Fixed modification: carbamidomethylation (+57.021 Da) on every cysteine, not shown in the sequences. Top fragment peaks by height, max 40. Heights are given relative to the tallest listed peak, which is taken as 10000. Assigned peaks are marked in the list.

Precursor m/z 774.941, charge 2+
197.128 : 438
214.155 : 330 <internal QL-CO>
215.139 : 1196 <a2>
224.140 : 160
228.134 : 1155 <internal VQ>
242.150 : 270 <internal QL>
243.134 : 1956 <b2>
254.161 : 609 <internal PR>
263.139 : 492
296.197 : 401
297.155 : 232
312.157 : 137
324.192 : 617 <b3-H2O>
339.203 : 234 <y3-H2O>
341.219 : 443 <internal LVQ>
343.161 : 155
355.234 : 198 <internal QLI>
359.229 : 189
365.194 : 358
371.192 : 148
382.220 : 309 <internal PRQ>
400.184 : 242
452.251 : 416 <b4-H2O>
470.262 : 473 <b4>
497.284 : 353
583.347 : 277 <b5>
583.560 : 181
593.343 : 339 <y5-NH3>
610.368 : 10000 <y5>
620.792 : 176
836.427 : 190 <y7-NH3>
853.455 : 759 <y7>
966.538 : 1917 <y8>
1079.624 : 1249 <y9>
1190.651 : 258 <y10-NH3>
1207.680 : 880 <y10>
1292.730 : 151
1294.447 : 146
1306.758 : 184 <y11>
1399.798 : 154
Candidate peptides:
1) ELVQLIQDPRQPL, 0.50
2) ELVQIIQDPRQPL, 0.50
Mass alone cannot separate the I and L versions.

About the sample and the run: Material from Caenorhabditis elegans was analysed. Conditions of this sample: strain: syp-4::ha(ie29); gfp::cosa-1(meIs8); genotype: HA-tagged SYP-4, GFP-tagged COSA-1; material: meiotic nuclei from germline; time: young adult (48 hours after L1); medium: peptone-enriched nematode growth medium with E. coli OP50; treatment: bait: anti-HA antibody (SYP-4::HA); extract: anti-HA immunoprecipitation, in-gel digestion. Proteolytic enzyme: chymotrypsin.